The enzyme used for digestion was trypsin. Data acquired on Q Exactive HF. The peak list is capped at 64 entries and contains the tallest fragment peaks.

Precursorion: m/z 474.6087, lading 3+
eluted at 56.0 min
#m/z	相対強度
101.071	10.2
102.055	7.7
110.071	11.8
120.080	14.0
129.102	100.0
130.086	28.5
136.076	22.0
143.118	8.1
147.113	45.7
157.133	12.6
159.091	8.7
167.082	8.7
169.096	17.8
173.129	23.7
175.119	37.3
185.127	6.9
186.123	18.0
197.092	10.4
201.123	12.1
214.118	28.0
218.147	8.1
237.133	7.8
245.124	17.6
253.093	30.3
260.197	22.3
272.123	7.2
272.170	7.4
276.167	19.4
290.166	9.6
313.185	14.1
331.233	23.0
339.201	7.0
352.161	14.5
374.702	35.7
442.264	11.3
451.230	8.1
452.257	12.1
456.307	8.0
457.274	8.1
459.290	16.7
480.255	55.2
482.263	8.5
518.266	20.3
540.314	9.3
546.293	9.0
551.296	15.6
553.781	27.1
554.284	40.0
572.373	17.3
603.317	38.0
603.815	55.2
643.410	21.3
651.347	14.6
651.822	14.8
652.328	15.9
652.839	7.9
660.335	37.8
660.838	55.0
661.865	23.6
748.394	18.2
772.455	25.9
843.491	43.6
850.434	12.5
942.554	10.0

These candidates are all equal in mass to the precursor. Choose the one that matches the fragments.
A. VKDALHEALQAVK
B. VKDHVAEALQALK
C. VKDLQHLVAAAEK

B; VKDHVAEALQALK. Matching the b and y ions to the spectrum gives 3 for A, 16 for B and 3 for C.

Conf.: 99%
Explained peaks: 147.113 [y1]; 260.197 [y2]; 331.233 [y3]; 459.290 [y4]; 572.373 [y5]; 643.410 [y6]; 772.455 [y7]; 843.491 [y8]; 942.554 [y9]; 540.314 [y10^2]; 661.865 [y12^2]; 480.255 [b4]; 290.166 [b5^2]; 850.434 [b8]; 482.263 [b9^2]; 546.293 [b10^2]; 129.102 [y1-H2O]; 130.086 [y1-NH3]; 442.264 [y4-NH3]; 452.257 [a4]; 272.123 [internal AEA]; 313.185 [internal ALQ]; 352.161 [internal DHV]; 101.071 [imm. Q]; 102.055 [imm. E]; 110.071 [imm. H]